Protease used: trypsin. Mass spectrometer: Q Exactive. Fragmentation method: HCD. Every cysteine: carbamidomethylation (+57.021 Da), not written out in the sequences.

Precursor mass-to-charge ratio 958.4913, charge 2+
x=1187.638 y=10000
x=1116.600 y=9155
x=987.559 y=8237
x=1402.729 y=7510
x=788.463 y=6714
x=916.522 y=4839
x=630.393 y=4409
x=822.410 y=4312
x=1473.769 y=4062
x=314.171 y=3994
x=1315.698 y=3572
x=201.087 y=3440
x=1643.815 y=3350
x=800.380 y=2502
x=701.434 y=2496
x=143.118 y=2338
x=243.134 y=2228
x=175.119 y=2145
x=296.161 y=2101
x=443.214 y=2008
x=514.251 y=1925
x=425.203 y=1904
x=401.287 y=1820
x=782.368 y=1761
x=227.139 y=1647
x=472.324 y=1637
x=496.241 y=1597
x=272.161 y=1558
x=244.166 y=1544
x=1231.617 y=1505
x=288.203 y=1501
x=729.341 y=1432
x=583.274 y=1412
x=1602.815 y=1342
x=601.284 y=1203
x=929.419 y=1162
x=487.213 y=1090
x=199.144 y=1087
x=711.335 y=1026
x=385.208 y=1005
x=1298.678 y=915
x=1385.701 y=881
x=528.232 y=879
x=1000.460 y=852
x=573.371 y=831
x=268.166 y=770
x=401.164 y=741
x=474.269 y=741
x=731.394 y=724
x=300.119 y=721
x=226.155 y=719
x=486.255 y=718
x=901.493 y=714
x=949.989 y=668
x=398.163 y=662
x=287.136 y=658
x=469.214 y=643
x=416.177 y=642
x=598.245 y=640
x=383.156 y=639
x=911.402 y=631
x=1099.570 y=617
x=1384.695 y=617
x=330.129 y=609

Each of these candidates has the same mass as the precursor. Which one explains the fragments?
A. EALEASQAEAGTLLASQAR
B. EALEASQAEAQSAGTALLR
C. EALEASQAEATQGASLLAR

It's B: EALEASQAEAQSAGTALLR. b and y ions matched in the spectrum: 19 for A, 25 for B and 20 for C.

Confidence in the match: very high
What each peak is:
- 175.119: y1
- 201.087: b2
- 243.134: LE internal
- 287.136: ASQ internal
- 288.203: y2
- 296.161: b3-H2O
- 314.171: b3
- 385.208: ALEA internal
- 401.287: y3
- 416.177: EASQ internal
- 425.203: b4-H2O
- 443.214: b4
- 472.324: y4
- 486.255: a5
- 496.241: b5-H2O
- 514.251: b5
- 573.371: y5
- 583.274: b6-H2O
- 601.284: b6
- 630.393: y6
- 701.434: y7
- 711.335: b7-H2O
- 729.341: b7
- 782.368: b8-H2O
- 788.463: y8
- 800.380: b8
- 916.522: y9
- 929.419: b9
- 987.559: y10
- 1000.460: b10
- 1099.570: y11-NH3
- 1116.600: y11
- 1187.638: y12
- 1298.678: y13-NH3
- 1315.698: y13
- 1385.701: y14-NH3
- 1402.729: y14
- 1473.769: y15
- 1602.815: y16